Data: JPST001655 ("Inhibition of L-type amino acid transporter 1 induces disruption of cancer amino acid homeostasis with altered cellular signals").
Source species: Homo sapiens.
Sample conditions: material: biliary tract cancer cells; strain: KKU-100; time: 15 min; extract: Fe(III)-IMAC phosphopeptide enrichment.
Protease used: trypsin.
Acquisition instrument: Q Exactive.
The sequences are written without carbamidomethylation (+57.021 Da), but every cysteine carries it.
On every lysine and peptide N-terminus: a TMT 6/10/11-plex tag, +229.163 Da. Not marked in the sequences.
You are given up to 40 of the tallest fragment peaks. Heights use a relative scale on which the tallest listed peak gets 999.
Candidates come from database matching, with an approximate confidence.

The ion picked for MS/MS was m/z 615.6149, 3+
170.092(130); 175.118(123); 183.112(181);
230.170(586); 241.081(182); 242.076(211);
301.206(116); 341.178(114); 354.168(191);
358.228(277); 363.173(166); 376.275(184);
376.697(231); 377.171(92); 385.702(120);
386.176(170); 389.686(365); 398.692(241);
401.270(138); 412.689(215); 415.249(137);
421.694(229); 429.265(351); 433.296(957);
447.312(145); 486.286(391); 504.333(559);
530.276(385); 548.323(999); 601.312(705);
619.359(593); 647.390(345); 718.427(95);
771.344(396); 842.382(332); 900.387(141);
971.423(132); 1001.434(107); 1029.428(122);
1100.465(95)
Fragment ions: y2+ +KA at 447.312 | y3+ +G at 504.333 | y4+ +D at 619.359 | y5+ +V at 718.427 | b2+ +GA at 358.228 | b3+ +G at 415.249 | b4+ +D at 530.276 | b7-H3PO4+ at 771.344 | b8-H3PO4+ at 900.387 | b9-H3PO4+ at 1029.428 | intact tag at 230.170
Call: GAGDGS[Phospho]DEEVDGKA (confidence 0.99)
Mass error: -0.8 ppm | Cleavages seen: 7 of 13 | Taxon: Homo sapiens | Measured neutral mass: 1843.823 Da